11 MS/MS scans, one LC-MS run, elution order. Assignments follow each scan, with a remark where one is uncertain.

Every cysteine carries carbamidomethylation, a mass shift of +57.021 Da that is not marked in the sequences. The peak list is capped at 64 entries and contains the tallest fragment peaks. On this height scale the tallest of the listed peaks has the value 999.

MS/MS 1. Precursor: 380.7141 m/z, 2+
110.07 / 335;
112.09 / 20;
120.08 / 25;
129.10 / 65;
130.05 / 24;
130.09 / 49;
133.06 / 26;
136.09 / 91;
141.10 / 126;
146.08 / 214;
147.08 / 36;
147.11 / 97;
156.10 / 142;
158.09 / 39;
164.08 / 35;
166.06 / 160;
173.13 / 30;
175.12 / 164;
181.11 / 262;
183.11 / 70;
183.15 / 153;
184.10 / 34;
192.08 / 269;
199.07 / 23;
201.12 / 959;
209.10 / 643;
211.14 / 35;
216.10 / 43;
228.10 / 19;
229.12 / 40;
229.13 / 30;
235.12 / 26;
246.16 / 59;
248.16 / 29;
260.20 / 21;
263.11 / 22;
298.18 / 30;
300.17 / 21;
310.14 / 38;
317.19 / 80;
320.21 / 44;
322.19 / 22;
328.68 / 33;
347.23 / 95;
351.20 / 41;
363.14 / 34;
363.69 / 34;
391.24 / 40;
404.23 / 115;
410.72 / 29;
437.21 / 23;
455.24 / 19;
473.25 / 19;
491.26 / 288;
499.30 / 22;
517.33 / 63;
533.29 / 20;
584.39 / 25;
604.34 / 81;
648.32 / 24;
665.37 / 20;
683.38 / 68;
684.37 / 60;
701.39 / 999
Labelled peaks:
147.11 y(1)
260.20 y(2)
347.23 y(3)
517.33 y(5)
129.10 y(1)-H2O
130.09 y(1)-NH3
216.10 a(2)
Peptide candidates:
#1 NEGISIK - 60%

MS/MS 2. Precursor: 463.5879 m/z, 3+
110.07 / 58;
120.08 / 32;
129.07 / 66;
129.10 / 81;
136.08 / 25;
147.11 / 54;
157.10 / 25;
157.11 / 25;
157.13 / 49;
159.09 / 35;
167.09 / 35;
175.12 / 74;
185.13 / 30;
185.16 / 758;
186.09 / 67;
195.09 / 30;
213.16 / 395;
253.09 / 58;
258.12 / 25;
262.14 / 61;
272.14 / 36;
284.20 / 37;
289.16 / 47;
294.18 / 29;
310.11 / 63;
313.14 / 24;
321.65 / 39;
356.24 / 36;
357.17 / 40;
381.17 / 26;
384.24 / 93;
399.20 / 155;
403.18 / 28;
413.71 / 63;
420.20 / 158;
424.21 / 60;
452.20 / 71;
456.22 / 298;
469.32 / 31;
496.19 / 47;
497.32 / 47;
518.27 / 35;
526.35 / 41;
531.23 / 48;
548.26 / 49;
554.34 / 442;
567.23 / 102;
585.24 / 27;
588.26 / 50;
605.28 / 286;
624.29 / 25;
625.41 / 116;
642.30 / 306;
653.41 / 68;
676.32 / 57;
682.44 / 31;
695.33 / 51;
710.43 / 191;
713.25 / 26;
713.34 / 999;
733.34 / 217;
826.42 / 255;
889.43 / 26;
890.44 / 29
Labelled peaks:
175.12 y(1)
289.16 y(2)
420.20 y(3)
548.26 y(4)
605.28 y(5)
676.32 y(6)
733.34 y(7)
889.43 y(9)
384.24 b(3)
497.32 b(4)
554.34 b(5)
653.41 b(6)
710.43 b(7)
157.11 y(1)-H2O
272.14 y(2)-NH3
403.18 y(3)-NH3
531.23 y(4)-NH3
588.26 y(5)-NH3
356.24 a(3)
469.32 a(4)
526.35 a(5)
625.41 a(6)
682.44 a(7)
186.09 int(GAG)
890.44 y(9) iso1
Peptide candidates:
#1 RQVIGVGAGQMNR at M+3 - 99%

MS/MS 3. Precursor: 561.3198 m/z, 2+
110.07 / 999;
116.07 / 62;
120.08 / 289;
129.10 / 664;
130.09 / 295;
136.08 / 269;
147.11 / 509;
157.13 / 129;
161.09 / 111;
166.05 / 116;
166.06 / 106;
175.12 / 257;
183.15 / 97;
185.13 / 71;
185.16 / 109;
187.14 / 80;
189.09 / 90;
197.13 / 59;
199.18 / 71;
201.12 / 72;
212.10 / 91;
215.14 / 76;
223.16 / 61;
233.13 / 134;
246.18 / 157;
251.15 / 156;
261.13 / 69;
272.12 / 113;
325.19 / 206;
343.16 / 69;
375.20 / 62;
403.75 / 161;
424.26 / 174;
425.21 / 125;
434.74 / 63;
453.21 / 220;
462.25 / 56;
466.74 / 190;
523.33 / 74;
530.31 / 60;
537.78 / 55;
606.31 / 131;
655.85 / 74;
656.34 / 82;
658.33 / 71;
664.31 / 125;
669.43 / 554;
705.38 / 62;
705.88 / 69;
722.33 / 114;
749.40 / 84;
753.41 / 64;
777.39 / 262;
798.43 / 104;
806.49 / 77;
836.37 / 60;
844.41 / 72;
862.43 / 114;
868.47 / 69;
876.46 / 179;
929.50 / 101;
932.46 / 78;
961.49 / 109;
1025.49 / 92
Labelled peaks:
147.11 y(1)
246.18 y(2)
669.43 y(6)
806.49 y(7)
403.75 y(7) 2+
453.21 b(4)
664.31 b(6)
777.39 b(7)
876.46 b(8)
129.10 y(1)-H2O
130.09 y(1)-NH3
425.21 a(4)
325.19 int(PNI)
424.26 int(PNIV)
462.25 int(IHPN)
523.33 int(PNIVV)
110.07 imm. H
Peptide candidates:
#1 SDIHPNIVVK - 99%
Termini: one end was not made by the enzyme

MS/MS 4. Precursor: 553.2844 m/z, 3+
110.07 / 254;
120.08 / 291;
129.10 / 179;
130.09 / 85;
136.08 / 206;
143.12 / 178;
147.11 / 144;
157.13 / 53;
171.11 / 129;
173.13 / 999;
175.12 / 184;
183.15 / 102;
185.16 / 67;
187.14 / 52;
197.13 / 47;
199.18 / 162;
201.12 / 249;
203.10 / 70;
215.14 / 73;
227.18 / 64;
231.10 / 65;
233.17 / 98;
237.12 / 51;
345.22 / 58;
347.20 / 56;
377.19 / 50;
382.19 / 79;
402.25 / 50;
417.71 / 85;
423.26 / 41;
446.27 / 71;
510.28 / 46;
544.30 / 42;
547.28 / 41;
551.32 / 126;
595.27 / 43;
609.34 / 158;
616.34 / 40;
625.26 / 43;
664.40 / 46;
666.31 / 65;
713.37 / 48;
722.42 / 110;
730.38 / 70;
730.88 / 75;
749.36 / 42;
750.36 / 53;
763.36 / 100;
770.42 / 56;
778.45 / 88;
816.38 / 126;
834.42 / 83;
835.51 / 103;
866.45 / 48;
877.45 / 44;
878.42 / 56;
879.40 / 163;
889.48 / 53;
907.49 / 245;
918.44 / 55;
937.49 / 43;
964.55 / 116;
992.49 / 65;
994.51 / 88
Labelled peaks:
147.11 y(1)
816.38 y(7)
937.49 b(8)
129.10 y(1)-H2O
130.09 y(1)-NH3
763.36 y(13)-NH3 2+
233.17 a(2)
120.08 imm. F
136.08 imm. Y
Peptide candidates:
#1 LFTYTLTPEDDGRK at M+2 - 40%

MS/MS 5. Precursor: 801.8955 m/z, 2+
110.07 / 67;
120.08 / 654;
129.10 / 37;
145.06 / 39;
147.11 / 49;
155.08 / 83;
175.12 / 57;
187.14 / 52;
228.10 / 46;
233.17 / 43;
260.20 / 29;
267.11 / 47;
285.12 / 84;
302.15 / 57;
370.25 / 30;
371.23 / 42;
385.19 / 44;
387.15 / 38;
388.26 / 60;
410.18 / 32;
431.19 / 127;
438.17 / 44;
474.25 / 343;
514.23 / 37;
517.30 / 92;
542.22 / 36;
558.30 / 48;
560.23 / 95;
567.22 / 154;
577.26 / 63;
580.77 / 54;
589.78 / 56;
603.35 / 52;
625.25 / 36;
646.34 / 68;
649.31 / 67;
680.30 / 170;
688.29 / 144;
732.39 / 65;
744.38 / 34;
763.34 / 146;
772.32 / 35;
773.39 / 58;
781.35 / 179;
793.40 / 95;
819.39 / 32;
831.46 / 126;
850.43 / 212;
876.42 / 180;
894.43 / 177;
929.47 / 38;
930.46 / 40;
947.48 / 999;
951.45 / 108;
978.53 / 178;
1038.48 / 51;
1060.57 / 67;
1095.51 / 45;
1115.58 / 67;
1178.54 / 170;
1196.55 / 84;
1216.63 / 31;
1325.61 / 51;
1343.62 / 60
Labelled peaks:
175.12 y(1)
603.35 y(5)
732.39 y(6)
831.46 y(7)
978.53 y(8)
1115.58 y(9)
558.30 y(9) 2+
1216.63 y(10)
744.38 y(13) 2+
387.15 b(4)
625.25 b(6)
772.32 b(7)
1095.51 b(10)-H2O
145.06 a(2)
110.07 imm. H
120.08 imm. F
Peptide candidates:
#1 N(deam)GVDTHFVELLSDR - 98%

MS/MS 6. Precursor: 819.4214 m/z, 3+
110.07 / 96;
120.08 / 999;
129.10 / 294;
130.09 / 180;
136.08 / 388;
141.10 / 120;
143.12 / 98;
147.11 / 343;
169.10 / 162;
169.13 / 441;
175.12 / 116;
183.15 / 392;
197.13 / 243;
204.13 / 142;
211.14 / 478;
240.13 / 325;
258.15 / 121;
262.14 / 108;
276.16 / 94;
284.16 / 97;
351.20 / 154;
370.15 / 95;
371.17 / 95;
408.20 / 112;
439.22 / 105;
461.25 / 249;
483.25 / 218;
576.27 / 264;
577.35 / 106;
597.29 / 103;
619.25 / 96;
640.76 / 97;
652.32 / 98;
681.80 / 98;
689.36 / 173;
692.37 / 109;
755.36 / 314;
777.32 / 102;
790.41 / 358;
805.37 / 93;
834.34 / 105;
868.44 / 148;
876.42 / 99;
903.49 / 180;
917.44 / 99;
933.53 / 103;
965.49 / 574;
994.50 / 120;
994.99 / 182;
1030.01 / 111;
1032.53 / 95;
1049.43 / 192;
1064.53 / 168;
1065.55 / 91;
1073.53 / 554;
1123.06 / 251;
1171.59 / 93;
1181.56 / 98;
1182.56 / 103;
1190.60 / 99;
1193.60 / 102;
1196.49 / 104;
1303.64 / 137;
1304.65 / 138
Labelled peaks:
147.11 y(1)
276.16 y(2)
439.22 y(3)
597.29 y(5)
755.36 y(7)
868.44 y(8)
965.49 y(9)
483.25 y(9) 2+
994.50 y(18) 2+
1030.01 y(19) 2+
1073.53 y(20) 2+
1123.06 y(21) 2+
1171.59 y(22) 2+
211.14 b(2)
129.10 y(1)-H2O
130.09 y(1)-NH3
258.15 y(2)-H2O
1064.53 y(20)-H2O 2+
183.15 a(2)
169.13 int(PV-CO)
197.13 int(PV)
284.16 int(PVS)
120.08 imm. F
136.08 imm. Y
994.99 y(18) 2+ iso1
Peptide candidates:
#1 LPVSAFLGREDGTFPLGTSAYEK at M+1 - 99%

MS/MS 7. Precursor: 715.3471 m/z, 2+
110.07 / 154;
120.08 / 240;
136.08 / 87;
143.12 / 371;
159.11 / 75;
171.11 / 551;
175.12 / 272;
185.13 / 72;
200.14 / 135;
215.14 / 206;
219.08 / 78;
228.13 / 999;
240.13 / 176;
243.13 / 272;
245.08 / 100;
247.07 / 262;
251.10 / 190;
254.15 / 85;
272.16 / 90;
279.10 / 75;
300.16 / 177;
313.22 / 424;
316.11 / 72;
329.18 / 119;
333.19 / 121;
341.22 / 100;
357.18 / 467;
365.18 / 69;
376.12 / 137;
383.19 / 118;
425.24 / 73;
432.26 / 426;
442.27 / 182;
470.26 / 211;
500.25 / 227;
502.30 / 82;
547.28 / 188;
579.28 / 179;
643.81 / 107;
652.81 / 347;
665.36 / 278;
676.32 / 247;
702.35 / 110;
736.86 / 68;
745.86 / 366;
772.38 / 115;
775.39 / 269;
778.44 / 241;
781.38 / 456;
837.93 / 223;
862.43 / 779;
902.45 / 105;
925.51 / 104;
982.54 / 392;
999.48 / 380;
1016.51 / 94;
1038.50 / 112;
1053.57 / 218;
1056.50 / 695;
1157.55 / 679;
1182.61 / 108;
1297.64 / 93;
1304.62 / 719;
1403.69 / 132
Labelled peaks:
175.12 y(1)
502.30 y(4)
665.36 y(5)
778.44 y(6)
925.51 y(7)
982.54 y(8)
1053.57 y(9)
1182.61 y(10)
1297.64 y(11)
247.07 b(2)
376.12 b(3)
219.08 a(2)
120.08 imm. F
136.08 imm. Y
Peptide candidates:
#1 MDEAGFIYLVDR at M+1 - 99%

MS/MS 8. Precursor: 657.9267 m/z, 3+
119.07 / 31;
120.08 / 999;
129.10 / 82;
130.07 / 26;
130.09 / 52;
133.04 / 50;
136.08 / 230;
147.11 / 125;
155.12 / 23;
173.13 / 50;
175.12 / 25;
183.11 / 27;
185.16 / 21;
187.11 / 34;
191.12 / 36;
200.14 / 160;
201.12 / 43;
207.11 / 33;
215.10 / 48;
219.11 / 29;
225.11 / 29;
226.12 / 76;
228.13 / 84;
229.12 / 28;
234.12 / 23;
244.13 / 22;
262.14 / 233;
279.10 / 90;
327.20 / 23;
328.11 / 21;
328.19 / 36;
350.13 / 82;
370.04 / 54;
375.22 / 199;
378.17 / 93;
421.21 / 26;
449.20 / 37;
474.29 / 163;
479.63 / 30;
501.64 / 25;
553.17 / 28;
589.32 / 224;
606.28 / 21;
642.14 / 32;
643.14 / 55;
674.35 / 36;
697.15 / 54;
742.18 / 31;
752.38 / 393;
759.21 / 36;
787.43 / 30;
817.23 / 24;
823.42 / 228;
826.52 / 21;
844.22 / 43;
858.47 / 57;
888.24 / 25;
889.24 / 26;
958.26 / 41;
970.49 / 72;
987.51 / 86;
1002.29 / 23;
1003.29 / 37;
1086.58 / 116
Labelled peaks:
147.11 y(1)
262.14 y(2)
375.22 y(3)
474.29 y(4)
589.32 y(5)
752.38 y(6)
823.42 y(7)
970.49 y(8)
201.12 b(2)
888.24 b(7)
1002.29 b(8)
129.10 y(1)-H2O
130.09 y(1)-NH3
244.13 y(2)-H2O
183.11 b(2)-H2O
173.13 a(2)
187.11 int(DV-CO)
191.12 int(FA-CO)
215.10 int(DV)
219.11 int(FA)
229.12 int(LD)
279.10 int(YD)
328.19 int(DVL)
350.13 int(AYD)
378.17 int(YDV)
449.20 int(AYDV)
642.14 int(PD(fe)DFN)
120.08 imm. F
133.04 imm. C(cam)
136.08 imm. Y
889.24 b(7) iso1
Peptide candidates:
#1 VTCPDDFNFAYDVLDK with an iron(III) ion in place of three protons (+52.911 Da) (unlocalised) - 90%

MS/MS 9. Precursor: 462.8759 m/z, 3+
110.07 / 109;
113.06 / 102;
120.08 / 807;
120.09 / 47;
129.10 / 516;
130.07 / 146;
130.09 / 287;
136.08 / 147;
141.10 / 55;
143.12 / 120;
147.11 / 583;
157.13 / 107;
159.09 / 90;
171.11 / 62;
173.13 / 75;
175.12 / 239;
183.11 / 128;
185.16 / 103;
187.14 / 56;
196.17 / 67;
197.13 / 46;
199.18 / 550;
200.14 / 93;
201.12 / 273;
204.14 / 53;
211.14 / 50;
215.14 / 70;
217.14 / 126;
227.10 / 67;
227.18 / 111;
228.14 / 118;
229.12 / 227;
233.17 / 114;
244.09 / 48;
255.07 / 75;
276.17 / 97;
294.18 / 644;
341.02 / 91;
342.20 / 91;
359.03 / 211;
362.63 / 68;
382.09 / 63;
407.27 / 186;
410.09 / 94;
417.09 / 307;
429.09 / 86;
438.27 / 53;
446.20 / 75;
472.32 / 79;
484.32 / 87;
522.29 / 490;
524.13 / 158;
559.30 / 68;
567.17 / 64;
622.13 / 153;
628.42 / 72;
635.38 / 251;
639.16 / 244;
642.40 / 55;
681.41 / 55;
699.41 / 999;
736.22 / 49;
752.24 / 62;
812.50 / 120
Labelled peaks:
147.11 y(1)
294.18 y(2)
407.27 y(3)
204.14 y(3) 2+
522.29 y(4)
635.38 y(5)
228.14 b(2)
410.09 b(3)
524.13 b(4)
639.16 b(5)
752.24 b(6)
129.10 y(1)-H2O
130.09 y(1)-NH3
276.17 y(2)-H2O
622.13 b(5)-NH3
200.14 a(2)
382.09 a(3)
342.20 int(DIL)
120.08 imm. F
Peptide candidates:
#1 LNENDILDIFK with an iron(III) ion in place of three protons (+52.911 Da); the site is not settled - 90%

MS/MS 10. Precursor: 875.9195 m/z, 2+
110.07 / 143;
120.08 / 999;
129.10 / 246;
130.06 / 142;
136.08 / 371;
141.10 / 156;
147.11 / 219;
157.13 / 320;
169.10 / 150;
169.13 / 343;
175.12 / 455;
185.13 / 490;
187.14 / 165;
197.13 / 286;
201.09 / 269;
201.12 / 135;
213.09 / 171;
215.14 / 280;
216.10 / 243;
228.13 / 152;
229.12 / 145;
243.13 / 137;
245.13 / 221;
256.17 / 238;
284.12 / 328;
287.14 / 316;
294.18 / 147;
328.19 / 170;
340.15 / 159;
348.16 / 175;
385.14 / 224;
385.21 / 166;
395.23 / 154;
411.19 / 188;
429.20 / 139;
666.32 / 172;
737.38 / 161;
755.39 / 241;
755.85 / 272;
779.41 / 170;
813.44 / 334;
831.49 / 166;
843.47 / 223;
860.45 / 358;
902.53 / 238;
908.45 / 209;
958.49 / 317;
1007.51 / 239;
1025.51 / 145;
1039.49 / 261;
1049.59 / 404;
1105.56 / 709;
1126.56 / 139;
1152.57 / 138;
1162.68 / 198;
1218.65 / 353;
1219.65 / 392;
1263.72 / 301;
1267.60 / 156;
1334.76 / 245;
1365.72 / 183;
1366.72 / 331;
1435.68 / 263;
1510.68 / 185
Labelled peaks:
175.12 y(1)
666.32 y(5)
779.41 y(6)
908.45 y(7)
1039.49 y(8)
1152.57 y(9)
1267.60 y(10)
1435.68 y(12)
136.08 imm. Y
Peptide candidates:
#1 SDIPADLMELAQEYR - 90%
Termini: one end was not made by the enzyme

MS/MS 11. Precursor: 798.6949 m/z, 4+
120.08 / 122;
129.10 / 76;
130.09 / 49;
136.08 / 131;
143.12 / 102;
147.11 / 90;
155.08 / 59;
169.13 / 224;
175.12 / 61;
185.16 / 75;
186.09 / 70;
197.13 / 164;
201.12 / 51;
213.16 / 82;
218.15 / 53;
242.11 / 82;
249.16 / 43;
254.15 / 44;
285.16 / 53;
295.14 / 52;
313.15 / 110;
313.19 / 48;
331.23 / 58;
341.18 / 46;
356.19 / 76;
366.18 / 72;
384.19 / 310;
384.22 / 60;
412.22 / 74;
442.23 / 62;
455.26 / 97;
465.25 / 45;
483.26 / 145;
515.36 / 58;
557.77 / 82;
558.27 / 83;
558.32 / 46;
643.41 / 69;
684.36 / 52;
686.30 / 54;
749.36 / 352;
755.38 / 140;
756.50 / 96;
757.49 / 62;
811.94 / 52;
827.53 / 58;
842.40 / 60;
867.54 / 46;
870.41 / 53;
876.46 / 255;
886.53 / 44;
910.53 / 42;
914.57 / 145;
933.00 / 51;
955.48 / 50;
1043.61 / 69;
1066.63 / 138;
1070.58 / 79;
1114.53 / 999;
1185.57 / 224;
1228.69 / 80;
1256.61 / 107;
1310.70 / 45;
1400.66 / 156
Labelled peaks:
147.11 y(1)
218.15 y(2)
331.23 y(3)
515.36 y(5)
643.41 y(6)
756.50 y(7)
827.53 y(8)
914.57 y(9)
1043.61 y(10)
1228.69 y(12)
197.13 b(2)
442.23 b(5)
684.36 b(7)
910.53 b(9)
1066.63 b(10)
811.94 b(15) 2+
876.46 b(16) 2+
933.00 b(17) 2+
129.10 y(1)-H2O
130.09 y(1)-NH3
201.12 y(2)-NH3
169.13 a(2)
285.16 int(VGQ)
313.19 int(ALQ)
384.22 int(ALQA)
686.30 int(PQTTEE)
Peptide candidates:
#1 PVSSAIEILRPQTTEEIVGQESALQALLAK - 99%

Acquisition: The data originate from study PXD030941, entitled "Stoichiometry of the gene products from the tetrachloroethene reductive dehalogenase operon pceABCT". Biological source: Dehalobacter restrictus. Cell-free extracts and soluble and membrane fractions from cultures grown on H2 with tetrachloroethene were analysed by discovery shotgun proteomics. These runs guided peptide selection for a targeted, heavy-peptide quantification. Digestion: trypsin. MS2 spectra: HCD, acquired on Orbitrap Exploris 480.